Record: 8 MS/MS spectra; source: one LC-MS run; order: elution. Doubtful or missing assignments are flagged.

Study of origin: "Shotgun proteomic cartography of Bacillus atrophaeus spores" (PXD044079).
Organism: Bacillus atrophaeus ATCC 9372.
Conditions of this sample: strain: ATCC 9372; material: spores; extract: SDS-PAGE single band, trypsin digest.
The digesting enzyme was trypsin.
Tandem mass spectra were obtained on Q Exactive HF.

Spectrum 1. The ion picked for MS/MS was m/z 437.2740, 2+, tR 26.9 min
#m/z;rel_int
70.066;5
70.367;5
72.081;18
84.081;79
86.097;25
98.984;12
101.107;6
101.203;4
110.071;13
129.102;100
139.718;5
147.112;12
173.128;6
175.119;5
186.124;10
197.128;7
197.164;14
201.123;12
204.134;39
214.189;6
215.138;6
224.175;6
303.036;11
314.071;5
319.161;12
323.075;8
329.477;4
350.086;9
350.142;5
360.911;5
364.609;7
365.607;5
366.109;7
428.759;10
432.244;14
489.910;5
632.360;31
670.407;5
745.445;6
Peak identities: {"72.081": "imm. V", "84.081": "imm. K-NH3", "86.097": "imm. L/I", "101.107": "a1", "129.102": "y1-H2O", "147.112": "y1", "186.124": "y2-H2O", "204.134": "y2", "214.189": "a2", "224.175": "b2-H2O", "319.161": "y3", "428.759": "precursor-NH3(2+)", "432.244": "y4", "632.360": "y6", "670.407": "b6", "745.445": "y7"}
First choice: KITVIDGK
Reliability: 99%
Molecular formula: C39H72N10O12
Monoisotopic mass: 872.5331 Da

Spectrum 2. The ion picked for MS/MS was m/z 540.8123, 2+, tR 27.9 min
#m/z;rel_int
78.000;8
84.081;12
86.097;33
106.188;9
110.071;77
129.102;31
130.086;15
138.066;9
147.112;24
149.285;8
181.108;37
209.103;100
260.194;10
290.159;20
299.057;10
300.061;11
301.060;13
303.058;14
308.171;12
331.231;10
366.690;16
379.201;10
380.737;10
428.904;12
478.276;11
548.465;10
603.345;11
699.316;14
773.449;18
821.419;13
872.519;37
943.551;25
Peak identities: {"84.081": "imm. K-NH3", "86.097": "imm. L/I", "110.071": "imm. H", "129.102": "y1-H2O", "130.086": "y1-NH3", "147.112": "y1", "181.108": "a2", "209.103": "b2", "260.194": "y2", "290.159": "b3-H2O", "308.171": "b3", "331.231": "y3", "366.690": "b8-H2O(2+)", "478.276": "b5", "603.345": "y6", "773.449": "y8", "821.419": "b9", "872.519": "y9", "943.551": "y10"}
First choice: HAVAVNSAALK
Reliability: 99%
Molecular formula: C47H81N15O14
Monoisotopic mass: 1079.6087 Da

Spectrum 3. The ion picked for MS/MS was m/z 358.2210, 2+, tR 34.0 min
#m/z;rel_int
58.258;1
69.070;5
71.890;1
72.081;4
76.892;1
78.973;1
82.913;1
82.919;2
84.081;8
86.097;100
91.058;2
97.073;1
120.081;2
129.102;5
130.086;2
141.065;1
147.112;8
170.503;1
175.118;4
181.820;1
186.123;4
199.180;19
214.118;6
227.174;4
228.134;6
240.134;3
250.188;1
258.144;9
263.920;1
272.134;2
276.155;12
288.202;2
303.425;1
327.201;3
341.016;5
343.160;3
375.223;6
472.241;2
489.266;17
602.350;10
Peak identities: {"84.081": "imm. K-NH3", "86.097": "imm. L/I", "129.102": "y1-H2O", "130.086": "y1-NH3", "147.112": "y1", "199.180": "a2", "214.118": "int(AAA)", "227.174": "b2", "343.160": "int(EAAA)", "472.241": "y5-NH3", "489.266": "y5", "602.350": "y6"}
First choice: LIEAAAK
Reliability: 25%
Other possibilities: IIEAAAK, 5%

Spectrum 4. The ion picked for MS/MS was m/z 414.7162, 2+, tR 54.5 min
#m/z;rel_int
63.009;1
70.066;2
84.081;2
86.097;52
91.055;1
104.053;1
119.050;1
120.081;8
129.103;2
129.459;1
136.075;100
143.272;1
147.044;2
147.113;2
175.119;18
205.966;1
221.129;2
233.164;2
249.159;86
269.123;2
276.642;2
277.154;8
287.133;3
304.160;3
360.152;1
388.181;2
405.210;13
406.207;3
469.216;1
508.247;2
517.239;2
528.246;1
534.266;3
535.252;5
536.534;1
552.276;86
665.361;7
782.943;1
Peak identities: {"84.081": "imm. K-NH3", "120.081": "imm. F", "129.103": "y1-H2O", "136.075": "imm. Y", "147.113": "y1", "277.154": "y2-NH3", "406.207": "precursor-NH3(2+)", "517.239": "b5-H2O", "535.252": "b5", "665.361": "y6"}
First choice: YGGEKFK
Reliability: 40%

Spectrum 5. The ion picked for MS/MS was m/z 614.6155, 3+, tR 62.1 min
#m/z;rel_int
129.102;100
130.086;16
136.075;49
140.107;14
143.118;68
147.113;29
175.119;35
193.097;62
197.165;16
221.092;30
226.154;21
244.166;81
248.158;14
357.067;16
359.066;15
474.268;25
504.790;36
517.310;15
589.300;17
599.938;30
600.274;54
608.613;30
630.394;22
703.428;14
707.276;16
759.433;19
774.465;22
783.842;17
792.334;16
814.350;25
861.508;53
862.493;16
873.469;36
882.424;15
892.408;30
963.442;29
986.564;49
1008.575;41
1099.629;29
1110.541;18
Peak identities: none made
First choice: no reliable match

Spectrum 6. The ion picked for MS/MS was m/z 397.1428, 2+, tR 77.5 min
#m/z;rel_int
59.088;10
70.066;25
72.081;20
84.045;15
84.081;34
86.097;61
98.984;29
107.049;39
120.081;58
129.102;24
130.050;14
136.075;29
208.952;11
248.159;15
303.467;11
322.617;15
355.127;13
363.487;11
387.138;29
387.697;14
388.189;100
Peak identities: none made
First choice: unassigned

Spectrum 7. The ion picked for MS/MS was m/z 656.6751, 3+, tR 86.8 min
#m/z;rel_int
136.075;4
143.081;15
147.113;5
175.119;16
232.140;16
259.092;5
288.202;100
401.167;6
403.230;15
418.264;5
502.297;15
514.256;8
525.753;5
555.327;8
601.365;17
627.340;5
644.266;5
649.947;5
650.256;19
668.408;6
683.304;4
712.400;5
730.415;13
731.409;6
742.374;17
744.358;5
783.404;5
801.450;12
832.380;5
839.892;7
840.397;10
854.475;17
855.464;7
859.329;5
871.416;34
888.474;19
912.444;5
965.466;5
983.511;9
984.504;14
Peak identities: none made
First choice: no confident match

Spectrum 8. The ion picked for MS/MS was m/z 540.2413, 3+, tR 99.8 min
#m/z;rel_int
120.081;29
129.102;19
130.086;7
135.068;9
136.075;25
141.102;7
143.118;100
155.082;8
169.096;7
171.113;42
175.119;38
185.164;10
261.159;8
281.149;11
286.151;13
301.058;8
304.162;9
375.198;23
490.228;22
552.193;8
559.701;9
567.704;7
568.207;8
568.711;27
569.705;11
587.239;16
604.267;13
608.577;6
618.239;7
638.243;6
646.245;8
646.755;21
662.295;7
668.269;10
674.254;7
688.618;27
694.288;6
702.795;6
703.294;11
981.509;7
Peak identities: none made
First choice: unidentified